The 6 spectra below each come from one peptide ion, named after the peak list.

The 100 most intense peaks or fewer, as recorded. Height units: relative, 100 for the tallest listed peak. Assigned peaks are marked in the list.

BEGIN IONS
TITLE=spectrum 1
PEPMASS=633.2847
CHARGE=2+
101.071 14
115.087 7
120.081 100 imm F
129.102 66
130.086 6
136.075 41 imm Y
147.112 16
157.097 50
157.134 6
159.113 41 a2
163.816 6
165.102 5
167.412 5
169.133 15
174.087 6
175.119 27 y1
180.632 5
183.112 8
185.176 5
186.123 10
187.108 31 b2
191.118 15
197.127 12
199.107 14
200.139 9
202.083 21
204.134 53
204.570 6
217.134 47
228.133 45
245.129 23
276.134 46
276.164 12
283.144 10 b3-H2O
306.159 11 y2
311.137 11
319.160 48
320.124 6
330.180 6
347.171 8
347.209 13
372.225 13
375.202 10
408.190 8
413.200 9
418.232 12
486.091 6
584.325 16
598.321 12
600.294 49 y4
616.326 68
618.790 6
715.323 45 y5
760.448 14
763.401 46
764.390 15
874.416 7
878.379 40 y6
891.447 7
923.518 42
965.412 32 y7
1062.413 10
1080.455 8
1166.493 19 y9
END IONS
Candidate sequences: {"VSNSYDFFMR": 0.99}

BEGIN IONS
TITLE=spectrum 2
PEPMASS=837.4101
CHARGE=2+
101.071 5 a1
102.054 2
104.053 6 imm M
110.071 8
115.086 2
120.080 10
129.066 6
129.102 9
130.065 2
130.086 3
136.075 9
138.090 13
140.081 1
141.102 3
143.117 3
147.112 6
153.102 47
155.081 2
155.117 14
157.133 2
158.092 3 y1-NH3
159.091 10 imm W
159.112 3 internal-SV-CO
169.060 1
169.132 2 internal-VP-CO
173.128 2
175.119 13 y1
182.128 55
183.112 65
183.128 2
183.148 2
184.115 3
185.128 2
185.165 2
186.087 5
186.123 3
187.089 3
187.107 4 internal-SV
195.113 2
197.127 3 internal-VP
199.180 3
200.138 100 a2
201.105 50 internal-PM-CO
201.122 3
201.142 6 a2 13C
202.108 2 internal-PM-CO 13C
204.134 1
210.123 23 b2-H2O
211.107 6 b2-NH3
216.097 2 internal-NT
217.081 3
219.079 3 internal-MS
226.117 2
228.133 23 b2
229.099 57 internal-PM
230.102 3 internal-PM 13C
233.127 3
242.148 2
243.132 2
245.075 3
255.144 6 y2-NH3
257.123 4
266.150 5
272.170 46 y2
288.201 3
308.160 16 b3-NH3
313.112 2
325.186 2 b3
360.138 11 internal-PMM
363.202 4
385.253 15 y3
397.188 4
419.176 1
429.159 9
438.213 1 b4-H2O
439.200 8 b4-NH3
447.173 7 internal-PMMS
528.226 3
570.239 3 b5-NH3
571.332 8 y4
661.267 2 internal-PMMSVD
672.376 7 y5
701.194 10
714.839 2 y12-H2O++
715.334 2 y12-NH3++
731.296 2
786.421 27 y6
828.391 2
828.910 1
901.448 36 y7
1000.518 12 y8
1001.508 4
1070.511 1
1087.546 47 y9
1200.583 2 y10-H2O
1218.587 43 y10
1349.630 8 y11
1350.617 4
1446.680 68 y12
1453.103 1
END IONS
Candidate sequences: {"QVPMMSVDNTWLPR": 0.99}

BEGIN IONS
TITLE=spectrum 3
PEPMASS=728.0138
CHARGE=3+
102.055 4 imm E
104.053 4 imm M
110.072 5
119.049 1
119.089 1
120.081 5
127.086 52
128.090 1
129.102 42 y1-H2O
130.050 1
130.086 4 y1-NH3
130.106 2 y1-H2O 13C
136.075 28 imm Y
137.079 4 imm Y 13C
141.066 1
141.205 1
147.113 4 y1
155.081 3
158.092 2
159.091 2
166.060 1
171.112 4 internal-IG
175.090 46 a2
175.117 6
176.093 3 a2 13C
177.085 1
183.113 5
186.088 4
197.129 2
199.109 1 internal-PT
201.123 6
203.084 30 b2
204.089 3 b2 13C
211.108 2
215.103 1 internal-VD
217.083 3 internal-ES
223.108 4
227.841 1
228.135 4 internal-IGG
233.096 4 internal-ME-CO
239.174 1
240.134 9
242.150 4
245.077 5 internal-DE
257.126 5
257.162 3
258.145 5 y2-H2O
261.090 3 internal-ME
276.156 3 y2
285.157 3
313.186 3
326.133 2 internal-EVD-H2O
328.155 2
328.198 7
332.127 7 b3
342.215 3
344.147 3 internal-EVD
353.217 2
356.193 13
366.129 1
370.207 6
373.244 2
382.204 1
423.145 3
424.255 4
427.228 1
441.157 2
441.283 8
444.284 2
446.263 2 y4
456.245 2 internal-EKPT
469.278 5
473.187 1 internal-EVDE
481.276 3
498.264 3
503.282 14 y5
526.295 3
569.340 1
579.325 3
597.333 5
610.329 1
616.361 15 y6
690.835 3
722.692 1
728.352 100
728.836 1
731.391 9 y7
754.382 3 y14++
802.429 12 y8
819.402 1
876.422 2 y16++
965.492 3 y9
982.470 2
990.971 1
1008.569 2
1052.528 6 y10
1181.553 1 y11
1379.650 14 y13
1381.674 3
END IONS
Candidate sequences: {"AMEVDEKPTESYADIGGLEK": 0.99}

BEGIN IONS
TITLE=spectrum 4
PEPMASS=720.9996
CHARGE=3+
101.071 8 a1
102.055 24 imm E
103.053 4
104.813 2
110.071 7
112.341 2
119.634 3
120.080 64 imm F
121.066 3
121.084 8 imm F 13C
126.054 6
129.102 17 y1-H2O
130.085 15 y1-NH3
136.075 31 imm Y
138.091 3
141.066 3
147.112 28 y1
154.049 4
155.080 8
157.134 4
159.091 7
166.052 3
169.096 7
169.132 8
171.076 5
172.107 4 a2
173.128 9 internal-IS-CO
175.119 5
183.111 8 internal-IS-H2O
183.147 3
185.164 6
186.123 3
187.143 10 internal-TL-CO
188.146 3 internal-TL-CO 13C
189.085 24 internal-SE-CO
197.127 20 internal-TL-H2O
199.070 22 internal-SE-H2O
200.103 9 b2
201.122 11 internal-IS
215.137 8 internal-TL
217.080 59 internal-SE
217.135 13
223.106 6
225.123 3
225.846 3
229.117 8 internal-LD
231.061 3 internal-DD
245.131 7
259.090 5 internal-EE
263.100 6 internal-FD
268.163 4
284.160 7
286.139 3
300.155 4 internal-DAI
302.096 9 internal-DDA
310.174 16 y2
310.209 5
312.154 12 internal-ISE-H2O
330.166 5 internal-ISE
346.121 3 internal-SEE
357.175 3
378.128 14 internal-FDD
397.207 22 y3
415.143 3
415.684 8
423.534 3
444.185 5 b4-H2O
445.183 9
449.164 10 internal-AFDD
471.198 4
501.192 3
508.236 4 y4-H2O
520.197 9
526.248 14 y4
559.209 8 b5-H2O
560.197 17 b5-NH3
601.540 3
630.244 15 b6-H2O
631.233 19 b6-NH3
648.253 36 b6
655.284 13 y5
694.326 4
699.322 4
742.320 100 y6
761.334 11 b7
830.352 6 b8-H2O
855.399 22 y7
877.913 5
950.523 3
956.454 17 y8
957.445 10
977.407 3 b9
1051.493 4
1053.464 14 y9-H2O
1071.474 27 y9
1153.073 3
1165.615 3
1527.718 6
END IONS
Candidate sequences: {"QAFDDAISELDTLSEESYK": 0.99}

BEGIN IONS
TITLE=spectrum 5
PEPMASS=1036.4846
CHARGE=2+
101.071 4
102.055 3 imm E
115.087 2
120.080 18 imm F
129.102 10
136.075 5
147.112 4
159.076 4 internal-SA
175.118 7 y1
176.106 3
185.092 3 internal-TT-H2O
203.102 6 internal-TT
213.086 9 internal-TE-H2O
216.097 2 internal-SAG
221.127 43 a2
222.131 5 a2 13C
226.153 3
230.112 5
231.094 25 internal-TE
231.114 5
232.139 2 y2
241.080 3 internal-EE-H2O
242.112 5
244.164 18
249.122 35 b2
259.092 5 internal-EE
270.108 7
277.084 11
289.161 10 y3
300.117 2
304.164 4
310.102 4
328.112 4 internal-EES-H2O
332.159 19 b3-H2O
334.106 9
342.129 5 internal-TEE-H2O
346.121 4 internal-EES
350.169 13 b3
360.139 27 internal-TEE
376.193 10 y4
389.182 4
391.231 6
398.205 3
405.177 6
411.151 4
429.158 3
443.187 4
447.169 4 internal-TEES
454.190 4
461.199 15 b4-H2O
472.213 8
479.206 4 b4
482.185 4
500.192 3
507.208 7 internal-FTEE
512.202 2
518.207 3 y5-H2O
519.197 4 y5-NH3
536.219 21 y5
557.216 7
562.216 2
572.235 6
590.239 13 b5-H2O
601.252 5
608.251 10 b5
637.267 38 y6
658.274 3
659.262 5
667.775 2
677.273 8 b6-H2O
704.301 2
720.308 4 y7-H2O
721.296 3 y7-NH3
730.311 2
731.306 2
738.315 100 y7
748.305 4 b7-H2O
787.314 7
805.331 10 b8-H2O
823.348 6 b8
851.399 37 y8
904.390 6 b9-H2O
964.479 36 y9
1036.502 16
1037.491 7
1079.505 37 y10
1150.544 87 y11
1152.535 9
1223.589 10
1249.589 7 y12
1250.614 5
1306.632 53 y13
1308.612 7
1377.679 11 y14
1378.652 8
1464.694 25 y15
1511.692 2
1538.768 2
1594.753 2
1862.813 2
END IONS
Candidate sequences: {"TFTEESAGVADLITTC[+57.0215]SGGR": 0.99}

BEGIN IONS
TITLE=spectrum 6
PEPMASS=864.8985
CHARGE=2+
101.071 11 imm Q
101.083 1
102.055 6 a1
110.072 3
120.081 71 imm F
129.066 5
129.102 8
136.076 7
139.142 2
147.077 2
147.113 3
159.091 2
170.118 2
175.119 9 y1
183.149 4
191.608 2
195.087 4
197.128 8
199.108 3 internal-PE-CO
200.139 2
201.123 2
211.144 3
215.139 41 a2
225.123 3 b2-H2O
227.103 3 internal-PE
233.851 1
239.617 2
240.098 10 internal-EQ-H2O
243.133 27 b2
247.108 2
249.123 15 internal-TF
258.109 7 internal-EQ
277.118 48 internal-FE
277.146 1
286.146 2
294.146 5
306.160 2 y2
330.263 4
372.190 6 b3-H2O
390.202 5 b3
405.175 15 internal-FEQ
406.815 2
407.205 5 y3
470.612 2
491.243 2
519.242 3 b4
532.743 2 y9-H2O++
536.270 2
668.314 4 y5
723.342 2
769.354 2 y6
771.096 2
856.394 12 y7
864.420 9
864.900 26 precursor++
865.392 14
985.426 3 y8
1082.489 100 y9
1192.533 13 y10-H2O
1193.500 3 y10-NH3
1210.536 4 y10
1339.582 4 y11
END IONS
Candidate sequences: {"EIFEQPESTFNTMR": 0.99}

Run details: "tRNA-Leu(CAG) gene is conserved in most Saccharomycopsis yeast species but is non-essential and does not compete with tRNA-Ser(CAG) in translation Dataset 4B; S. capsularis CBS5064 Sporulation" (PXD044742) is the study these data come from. The analysed material came from Saccharomycopsis capsularis. The digestion used trypsin. Acquisition instrument: Q Exactive. Fragment m/z values are singly charged equivalents where a charge could be assigned, and as recorded otherwise.